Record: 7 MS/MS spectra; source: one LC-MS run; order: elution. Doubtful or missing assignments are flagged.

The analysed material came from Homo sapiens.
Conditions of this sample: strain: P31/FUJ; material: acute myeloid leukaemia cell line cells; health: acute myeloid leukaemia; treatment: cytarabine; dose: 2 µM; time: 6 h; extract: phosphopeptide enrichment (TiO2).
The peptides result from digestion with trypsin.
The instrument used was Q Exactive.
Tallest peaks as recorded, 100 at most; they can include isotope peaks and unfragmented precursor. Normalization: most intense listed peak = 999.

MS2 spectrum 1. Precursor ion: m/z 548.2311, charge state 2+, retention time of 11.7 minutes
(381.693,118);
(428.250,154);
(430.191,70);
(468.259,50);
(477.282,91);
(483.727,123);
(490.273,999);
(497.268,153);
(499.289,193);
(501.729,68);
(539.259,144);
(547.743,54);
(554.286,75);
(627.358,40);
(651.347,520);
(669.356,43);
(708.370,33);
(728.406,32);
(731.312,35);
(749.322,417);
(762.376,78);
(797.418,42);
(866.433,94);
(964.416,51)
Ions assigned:
y(4)+ 428.250
y(8)-H2O++ 430.191
y(5)-H3PO4+ 497.268
y(6)-H3PO4+ 554.286
y(7)-H3PO4+ 651.347
y(7)-H2O+ 731.312
y(7)+ 749.322
y(9)-H3PO4+ 866.433
y(9)+ 964.416
Proposed sequence: MSQPGS[Phospho]PSPK (95%)

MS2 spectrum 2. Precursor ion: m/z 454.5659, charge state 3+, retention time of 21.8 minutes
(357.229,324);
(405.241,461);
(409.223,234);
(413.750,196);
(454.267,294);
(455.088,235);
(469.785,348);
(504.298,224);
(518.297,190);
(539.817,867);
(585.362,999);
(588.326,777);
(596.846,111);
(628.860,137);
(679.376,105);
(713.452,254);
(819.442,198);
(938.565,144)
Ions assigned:
y(6)++ 357.229
int(KPLD) 454.267
y(8)++ 469.785
y(9)-H3PO4++ 504.298
y(10)-H3PO4++ 539.817
y(5)+ 585.362
int(PQKPLD) 679.376
y(6)+ 713.452
y(8)+ 938.565
Proposed sequence: ANAS[Phospho]PQKPLDLK (99%)

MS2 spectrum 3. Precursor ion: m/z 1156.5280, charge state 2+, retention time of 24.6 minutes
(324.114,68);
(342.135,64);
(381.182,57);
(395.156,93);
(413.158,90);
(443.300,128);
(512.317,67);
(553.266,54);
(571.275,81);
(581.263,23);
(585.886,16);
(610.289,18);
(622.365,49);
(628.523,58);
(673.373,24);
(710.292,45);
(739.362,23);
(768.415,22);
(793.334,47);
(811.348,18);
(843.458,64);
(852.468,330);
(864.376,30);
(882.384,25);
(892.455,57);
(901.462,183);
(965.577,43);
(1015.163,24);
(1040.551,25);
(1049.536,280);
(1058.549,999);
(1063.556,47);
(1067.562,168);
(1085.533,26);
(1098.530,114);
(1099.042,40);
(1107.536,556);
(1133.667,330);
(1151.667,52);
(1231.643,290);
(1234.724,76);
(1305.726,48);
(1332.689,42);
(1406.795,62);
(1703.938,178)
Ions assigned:
b(3)-H3PO4+ 342.135
y(4)+ 443.300
y(5)-H3PO4+ 512.317
int(PAETAT) 571.275
b(6)-H3PO4+ 581.263
y(5)+ 610.289
b(7)-H3PO4+ 710.292
y(15)-H3PO4++ 768.415
b(8)-H3PO4+ 811.348
y(17)-H3PO4++ 852.468
b(9)-H3PO4+ 882.384
y(17)-H2O++ 892.455
y(17)++ 901.462
y(9)-H3PO4+ 965.577
y(9)+ 1063.556
precursor-H3PO4++ 1107.536
y(11)-H3PO4+ 1133.667
y(11)+ 1231.643
y(12)-H3PO4+ 1234.724
y(12)+ 1332.689
y(14)-H3PO4+ 1406.795
y(17)-H3PO4+ 1703.938
Proposed sequence: [Acetyl]-S[Phospho]ETAPAETATPAPVEKS[Phospho]PAKK (65%); [Acetyl]-SET[Phospho]APAETATPAPVEKS[Phospho]PAKK (35%)

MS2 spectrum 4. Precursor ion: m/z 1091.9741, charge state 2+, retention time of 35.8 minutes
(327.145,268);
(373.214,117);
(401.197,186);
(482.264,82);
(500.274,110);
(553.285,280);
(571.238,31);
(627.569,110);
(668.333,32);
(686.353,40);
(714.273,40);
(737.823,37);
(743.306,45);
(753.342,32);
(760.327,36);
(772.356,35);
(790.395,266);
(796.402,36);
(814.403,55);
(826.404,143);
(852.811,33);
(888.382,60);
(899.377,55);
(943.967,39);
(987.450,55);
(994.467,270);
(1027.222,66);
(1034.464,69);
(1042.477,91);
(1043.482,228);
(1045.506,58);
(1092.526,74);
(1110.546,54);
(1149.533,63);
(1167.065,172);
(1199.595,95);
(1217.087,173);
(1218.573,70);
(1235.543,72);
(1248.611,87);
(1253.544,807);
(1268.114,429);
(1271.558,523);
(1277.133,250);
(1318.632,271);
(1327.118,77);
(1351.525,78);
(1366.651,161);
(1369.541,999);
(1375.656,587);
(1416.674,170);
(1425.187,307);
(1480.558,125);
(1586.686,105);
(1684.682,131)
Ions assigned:
y(3)+ 373.214
b(4)+ 401.197
b(5)-H2O+ 482.264
b(5)+ 500.274
b(6)-H2O+ 668.333
b(6)+ 686.353
y(6)+ 714.273
int(PEEHYS) 743.306
b(7)-H2O+ 796.402
b(7)+ 814.403
y(11)-H3PO4+ 1271.558
y(11)-H2O+ 1351.525
y(11)+ 1369.541
y(12)-NH3+ 1480.558
Proposed sequence: LSEAVWQPEEHYSSS[Phospho]PEK (45%); LSEAVWQPEEHYS[Phospho]SSPEK (30%); LSEAVWQPEEHYSS[Phospho]SPEK (15%)

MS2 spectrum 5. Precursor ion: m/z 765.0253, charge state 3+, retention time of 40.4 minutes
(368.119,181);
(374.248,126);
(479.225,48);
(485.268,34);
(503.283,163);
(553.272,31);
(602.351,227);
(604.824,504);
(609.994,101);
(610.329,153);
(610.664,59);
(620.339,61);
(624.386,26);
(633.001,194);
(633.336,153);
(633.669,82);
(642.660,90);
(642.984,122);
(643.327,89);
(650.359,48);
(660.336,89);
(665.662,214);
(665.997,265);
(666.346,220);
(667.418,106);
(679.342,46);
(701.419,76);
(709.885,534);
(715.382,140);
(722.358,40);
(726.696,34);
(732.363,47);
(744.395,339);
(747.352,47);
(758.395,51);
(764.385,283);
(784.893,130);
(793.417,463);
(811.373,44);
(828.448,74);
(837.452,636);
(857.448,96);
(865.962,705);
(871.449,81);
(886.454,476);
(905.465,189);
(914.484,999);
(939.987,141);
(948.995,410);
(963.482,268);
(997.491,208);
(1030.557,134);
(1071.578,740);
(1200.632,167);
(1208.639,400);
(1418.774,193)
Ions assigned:
b(3)+ 368.119
y(4)-H2O+ 485.268
y(4)+ 503.283
y(5)+ 602.351
y(11)++ 604.824
y(6)+ 701.419
y(13)++ 709.885
precursor-H3PO4+++ 732.363
y(14)-H3PO4++ 744.395
y(16)-H3PO4++ 837.452
y(17)-H3PO4++ 865.962
y(18)-H3PO4++ 914.484
y(18)++ 963.482
y(10)+ 1071.578
y(11)+ 1208.639
y(13)+ 1418.774
Proposed sequence: TVS[Phospho]PGSVS[Phospho]PIHGQGQVVENLK (65%); T[Phospho]VSPGSVS[Phospho]PIHGQGQVVENLK (30%)

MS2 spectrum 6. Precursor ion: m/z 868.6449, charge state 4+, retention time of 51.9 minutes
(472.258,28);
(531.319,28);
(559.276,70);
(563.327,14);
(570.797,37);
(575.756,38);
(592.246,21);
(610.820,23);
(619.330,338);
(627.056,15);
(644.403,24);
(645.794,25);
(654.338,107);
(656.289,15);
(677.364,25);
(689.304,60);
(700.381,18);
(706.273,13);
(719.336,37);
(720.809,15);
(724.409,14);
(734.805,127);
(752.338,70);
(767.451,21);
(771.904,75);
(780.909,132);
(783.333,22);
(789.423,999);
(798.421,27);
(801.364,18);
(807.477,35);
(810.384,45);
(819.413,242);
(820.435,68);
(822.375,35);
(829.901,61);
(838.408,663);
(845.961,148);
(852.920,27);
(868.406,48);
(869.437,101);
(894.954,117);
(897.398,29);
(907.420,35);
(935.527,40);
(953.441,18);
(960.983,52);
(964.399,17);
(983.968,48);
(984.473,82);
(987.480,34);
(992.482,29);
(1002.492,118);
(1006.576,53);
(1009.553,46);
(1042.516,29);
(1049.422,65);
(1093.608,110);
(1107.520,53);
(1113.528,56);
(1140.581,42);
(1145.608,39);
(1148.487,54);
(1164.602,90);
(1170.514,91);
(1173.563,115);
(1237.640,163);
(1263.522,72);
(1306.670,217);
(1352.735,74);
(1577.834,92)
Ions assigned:
y(14)+++ 559.276
y(10)++ 610.820
y(6)+ 752.338
y(7)-H3PO4+ 767.451
y(14)-H3PO4++ 789.423
y(14)-NH3++ 829.901
y(14)++ 838.408
y(15)-H3PO4++ 845.961
y(15)++ 894.954
y(9)-H3PO4+ 1009.553
b(10)+ 1049.422
y(9)+ 1107.520
y(19)-H3PO4++ 1113.528
b(11)+ 1148.487
b(12)+ 1263.522
y(12)-H3PO4+ 1352.735
y(14)-H3PO4+ 1577.834
Proposed sequence: VEMGTSSQNDVDM[Oxidation]SWIPQETLNQINKAS[Phospho]PR (90%)

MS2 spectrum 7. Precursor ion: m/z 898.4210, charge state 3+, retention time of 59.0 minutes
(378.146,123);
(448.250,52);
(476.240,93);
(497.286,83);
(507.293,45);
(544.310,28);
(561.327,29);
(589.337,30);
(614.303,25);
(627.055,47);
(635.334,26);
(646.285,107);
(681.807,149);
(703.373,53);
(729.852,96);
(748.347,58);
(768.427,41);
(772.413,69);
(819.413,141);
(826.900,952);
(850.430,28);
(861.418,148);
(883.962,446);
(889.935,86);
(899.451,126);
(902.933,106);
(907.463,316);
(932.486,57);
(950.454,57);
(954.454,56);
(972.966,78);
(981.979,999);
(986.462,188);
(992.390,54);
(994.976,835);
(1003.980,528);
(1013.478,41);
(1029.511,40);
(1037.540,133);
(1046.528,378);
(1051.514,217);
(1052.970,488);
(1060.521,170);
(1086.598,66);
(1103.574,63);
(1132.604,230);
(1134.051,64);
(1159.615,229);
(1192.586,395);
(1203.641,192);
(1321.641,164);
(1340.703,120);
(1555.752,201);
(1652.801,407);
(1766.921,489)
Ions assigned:
b(5)+ 589.337
y(6)+ 703.373
y(13)++ 729.852
y(15)++ 826.900
y(7)+ 850.430
y(16)-H3PO4++ 861.418
y(8)+ 907.463
y(19)-H3PO4++ 1003.980
y(19)++ 1052.970
y(20)-H3PO4++ 1060.521
y(11)+ 1192.586
y(12)+ 1321.641
y(14)+ 1555.752
y(15)+ 1652.801
Proposed sequence: AQLYLPSTS[Phospho]PPHEGLDGFAQELSR (95%)